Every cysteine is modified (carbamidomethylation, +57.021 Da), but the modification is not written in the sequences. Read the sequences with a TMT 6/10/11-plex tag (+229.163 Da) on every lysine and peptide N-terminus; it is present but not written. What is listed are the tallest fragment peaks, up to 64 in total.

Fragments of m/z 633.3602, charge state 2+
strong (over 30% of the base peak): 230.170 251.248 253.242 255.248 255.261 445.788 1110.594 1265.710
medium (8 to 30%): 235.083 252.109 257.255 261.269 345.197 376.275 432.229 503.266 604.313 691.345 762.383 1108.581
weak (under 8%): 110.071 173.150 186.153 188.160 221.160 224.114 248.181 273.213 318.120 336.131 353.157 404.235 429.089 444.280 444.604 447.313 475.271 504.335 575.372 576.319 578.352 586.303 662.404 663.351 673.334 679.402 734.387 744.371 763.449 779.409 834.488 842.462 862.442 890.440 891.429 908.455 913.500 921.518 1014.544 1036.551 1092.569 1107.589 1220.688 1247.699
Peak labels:
  1265.710 precursor
  230.170 intact tag
  376.275 y_1
  691.345 b_5
  345.197 b_1
  432.229 b_2
  503.266 b_3
  762.383 b_6
  604.313 b_4
  662.404 y_4
  404.235 a_2
  504.335 y_2
  475.271 a_3
  763.449 y_5
  921.518 y_7
  890.440 b_7
  575.372 y_3
  734.387 a_6
  673.334 b_5-H2O
  576.319 a_4
  834.488 y_6
  663.351 a_5
  744.371 b_6-H2O
  862.442 a_7
  586.303 b_4-H2O
First choice: DSATSAQK [very strong, 99%]
Modifications: only the fixed ones; Elemental formula: C47[13C]8H94N12[15N]2O19; Calculated mass: 1264.7029 Da; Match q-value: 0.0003; Protein: Fibrinogen gamma chain (A0A3Q2FUE5); Protein positions: 88-95; Neutral mass: 1264.706 Da

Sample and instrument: The sample under study is from Cyprinodon variegatus. Sample details: run type: fraction series; material: liver; sex: male; TMT mix: 5 ethinyl estradiol 100 ng/L pools and 5 solvent control (DMSO) pools; time: 7 days exposure. Protein cleavage by trypsin. Instrument used: LTQ Orbitrap Elite.